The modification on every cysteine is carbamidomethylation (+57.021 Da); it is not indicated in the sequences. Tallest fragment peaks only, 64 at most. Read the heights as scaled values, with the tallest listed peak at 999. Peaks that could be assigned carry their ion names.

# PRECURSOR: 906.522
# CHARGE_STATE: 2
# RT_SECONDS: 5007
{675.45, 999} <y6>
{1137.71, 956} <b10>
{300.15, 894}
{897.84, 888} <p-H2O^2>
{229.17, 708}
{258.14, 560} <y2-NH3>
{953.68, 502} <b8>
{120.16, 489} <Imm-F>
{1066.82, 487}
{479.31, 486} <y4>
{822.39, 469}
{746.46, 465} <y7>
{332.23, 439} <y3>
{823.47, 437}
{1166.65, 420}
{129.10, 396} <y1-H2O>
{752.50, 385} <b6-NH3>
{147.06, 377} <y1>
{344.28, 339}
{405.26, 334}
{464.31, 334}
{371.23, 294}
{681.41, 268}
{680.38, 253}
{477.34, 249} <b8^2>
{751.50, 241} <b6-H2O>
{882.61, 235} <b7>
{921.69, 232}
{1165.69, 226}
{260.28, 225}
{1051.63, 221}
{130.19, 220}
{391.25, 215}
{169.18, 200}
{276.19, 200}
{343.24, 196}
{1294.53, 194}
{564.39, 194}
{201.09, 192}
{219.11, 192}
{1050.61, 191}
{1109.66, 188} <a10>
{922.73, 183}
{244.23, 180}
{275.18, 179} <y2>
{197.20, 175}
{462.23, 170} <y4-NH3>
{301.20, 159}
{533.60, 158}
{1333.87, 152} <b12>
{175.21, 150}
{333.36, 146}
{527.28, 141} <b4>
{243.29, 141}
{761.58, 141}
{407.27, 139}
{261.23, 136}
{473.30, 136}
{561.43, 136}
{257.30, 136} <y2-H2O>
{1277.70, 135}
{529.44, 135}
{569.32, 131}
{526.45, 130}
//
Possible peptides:
- QLREELLAIAPVFGQK 0.98
Mods: none
Elemental formula: C83H138N22O23
Bond coverage: 9 of 15
Order not shown by the fragments: Q1-E4, E5-L7, P11-V12

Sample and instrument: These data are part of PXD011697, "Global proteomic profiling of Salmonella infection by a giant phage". Sample conditions: organism: Salmonella enterica serovar Typhimurium; material: cells; medium: M9CA medium with glucose. Cleavage enzyme: trypsin. Spectrometer: Orbitrap Fusion Lumos. Low-resolution MS/MS; allow 0.5 m/z on fragment masses.